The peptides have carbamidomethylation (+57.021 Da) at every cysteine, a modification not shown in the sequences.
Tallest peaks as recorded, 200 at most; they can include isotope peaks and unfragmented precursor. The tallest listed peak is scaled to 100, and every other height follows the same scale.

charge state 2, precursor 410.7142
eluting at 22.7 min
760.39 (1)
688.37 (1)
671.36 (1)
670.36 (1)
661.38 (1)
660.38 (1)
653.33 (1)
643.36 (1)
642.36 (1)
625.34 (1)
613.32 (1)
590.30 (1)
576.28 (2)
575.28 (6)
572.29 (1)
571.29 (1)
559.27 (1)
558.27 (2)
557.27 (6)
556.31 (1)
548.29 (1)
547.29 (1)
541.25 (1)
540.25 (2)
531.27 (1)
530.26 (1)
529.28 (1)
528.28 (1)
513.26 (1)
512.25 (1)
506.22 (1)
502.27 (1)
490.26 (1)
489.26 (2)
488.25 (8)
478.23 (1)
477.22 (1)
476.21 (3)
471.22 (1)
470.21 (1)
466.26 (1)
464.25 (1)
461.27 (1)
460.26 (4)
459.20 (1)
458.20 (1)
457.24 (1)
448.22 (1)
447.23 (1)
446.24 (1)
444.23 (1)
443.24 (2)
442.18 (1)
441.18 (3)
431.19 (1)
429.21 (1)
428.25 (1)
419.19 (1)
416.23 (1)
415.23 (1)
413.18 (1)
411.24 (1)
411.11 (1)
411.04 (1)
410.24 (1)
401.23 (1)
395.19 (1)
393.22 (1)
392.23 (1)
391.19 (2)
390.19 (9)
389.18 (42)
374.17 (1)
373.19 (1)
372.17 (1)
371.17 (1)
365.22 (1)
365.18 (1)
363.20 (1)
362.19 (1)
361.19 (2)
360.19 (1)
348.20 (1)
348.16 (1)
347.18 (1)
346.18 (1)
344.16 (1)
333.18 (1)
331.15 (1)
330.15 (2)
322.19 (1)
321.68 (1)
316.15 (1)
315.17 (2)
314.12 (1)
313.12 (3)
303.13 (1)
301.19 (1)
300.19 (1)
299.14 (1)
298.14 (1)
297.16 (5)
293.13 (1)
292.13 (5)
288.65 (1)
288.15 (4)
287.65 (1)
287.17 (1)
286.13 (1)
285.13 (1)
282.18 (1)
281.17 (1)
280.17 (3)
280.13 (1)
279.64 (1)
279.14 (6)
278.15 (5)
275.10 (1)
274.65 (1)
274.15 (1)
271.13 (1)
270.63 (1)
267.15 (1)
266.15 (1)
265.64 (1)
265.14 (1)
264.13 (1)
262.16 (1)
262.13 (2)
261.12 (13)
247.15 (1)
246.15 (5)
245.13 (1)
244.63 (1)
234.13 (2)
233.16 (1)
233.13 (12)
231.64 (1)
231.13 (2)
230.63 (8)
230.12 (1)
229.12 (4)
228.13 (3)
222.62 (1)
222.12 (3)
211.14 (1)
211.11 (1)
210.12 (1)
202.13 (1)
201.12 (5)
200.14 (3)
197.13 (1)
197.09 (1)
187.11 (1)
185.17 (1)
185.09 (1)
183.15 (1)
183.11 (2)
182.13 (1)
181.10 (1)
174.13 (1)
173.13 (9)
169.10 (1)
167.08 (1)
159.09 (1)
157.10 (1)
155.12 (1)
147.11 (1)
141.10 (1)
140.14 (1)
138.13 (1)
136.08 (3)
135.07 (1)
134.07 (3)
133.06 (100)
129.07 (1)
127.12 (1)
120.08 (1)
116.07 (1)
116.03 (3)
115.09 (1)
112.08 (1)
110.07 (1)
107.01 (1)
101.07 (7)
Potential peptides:
1) DIQAFLN (75%)
Matched peaks: immonium Q = 101.07, y1-NH3 = 116.03, immonium F = 120.08, y1 = 133.06, y1 M+1 = 134.07, a2 = 201.12, a2 M+1 = 202.13, b2-H2O = 211.11, y2-H2O = 228.13, b2 = 229.12, b2 M+1 = 230.12, y2 = 246.15, y2 M+1 = 247.15, y3 = 393.22, y4-H2O = 446.24, y4-NH3 = 447.23, y4 = 464.25, a5 = 547.29, a5 M+1 = 548.29, b5-H2O = 557.27, b5 = 575.28, b5 M+1 = 576.28, a6 = 660.38, a6 M+1 = 661.38, b6-H2O = 670.36, b6 = 688.37

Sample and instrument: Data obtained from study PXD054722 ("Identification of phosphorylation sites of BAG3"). Derived from Homo sapiens. Sample conditions: strain: HEK293; material: cells; genotype: BAG3-FLAG + empty Myc vector; extract: anti-FLAG immunoprecipitate, BAG3 gel band, trypsin digest. Proteins were digested with trypsin. The instrument in this experiment was Q Exactive; ions were fragmented by HCD.